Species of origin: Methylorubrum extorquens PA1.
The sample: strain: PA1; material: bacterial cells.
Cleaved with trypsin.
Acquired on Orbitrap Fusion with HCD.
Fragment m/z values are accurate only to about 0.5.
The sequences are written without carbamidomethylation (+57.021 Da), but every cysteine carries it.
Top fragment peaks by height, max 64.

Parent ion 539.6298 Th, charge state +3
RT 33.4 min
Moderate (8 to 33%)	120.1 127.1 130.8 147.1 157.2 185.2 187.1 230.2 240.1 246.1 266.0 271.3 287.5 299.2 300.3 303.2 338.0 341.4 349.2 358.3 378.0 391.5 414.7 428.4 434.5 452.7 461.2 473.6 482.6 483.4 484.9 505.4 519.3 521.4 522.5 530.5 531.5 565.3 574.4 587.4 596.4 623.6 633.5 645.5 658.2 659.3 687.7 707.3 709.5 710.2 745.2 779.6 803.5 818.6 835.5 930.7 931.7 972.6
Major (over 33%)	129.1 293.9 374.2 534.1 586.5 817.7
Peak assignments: {"imm F": 120.1, "b3++": 129.1, "y1-H2O": 157.2, "y2": 246.1, "y5++": 293.9, "y3": 374.2, "y10++": 522.5, "precursor-H2O+++": 534.1, "b6": 574.4, "y5": 586.5, "y5 13C": 587.4, "b7 or y12++": 645.5, "y14++": 709.5, "y15++": 745.2, "b9": 817.7, "b9 13C": 818.6, "b10": 930.7, "b10 13C": 931.7, "y9": 972.6}
First choice: KAGAVFAGDLTPDKAR
Posterior probability: 99%
Molecular formula: C71H117N21O22 | Monoisotopic mass: 1615.8682 Da | Precursor mass error: -0.4 ppm | Bonds covered: 10 of 15 | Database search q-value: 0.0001 | Measured neutral mass: 1615.868 Da